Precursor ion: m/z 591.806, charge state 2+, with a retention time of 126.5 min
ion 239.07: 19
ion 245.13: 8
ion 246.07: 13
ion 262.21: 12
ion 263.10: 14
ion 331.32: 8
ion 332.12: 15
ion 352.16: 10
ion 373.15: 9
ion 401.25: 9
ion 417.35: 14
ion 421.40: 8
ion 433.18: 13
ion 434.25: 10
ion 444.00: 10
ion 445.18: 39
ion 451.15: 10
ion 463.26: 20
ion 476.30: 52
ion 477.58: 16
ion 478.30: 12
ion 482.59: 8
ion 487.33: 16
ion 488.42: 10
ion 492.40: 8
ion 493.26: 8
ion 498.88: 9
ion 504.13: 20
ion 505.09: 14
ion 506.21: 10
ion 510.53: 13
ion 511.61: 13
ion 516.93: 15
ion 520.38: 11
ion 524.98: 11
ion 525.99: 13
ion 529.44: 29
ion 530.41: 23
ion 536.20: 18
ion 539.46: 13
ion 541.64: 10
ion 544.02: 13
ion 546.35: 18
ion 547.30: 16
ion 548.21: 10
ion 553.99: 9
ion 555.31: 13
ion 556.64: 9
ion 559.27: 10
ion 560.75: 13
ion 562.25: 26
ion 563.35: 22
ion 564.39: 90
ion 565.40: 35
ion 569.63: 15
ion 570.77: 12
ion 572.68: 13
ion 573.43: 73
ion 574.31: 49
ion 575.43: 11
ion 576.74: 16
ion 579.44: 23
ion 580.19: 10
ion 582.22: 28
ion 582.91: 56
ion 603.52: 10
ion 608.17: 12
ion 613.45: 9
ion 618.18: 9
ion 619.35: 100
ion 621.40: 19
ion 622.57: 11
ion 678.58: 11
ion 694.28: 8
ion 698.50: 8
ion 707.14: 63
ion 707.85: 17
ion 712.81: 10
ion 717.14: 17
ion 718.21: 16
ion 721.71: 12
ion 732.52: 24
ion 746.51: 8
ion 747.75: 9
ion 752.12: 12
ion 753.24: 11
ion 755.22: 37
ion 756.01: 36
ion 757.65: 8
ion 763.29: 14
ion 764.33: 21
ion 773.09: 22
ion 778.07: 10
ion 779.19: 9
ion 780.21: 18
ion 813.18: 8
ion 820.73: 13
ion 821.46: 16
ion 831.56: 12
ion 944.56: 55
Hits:
- FSSELGPLIGY: 0.99
Molecular formula: C56H83N11O17; Intensity explained: 26%; Backbone bonds with an ion: 5 of 10; Measured neutral mass: 1181.597 Da; Peptide ends: one end was not made by the enzyme
Peak identities: y2 = 239.07, y3 = 352.16, b4-H2O = 433.18, b4 = 451.15, y5 = 562.25, b5 = 564.39, b5 13C = 565.40, parent-H2O^2+ = 582.91, y6 = 619.35, b6 = 621.40, b6 13C = 622.57, y7 = 732.52, b8 = 831.56, b9 = 944.56

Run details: Sample from Bacillus subtilis subsp. subtilis str. 168. Sample details: strain: 168 trp+; material: cells; extract: trypsin digest; method: LTQ Orbitrap Elite, CID. The digesting enzyme was trypsin. Note that fragmentation was by CID. Fragment masses are of low resolution, good to about 0.5 m/z.